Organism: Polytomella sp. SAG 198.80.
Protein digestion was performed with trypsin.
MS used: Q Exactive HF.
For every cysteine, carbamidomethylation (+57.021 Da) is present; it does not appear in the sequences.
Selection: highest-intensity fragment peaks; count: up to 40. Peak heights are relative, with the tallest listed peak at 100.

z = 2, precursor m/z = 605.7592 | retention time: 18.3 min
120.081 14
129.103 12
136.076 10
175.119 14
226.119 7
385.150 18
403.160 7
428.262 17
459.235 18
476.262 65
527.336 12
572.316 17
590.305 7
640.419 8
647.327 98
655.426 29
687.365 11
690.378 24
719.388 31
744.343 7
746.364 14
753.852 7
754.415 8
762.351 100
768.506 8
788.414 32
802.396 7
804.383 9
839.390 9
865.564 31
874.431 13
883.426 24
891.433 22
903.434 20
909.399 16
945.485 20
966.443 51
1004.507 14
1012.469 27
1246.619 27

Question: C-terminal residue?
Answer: Arginine, i.e. R.

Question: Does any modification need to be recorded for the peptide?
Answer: No modifications to list.

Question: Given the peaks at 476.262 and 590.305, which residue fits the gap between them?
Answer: The spacing of 114.043 matches asparagine (N), whose residue mass is 114.043.

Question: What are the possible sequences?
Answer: EDGFDGNPGFR
Certainty: near certain, 99%

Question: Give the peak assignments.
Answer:
* 120.081 = F immonium
* 175.119 = y1
* 459.235 = y4-17
* 476.262 = y4
* 590.305 = y5
* 647.327 = y6
* 744.343 = y7-18
* 762.351 = y7
* 966.443 = y9

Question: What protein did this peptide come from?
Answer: DNA sliding clamp PCNA (PPAR00522_LOCUS1929, A0A6U0TM54, Polytomella parva), residues 54 to 64.

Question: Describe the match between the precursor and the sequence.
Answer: Referenced to the computed m/z of 605.7598, the error is -1.0 ppm.

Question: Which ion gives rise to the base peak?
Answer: Assignment for m/z 762.351: y7, i.e. the last 7 residues (DGNPGFR), charge 1+.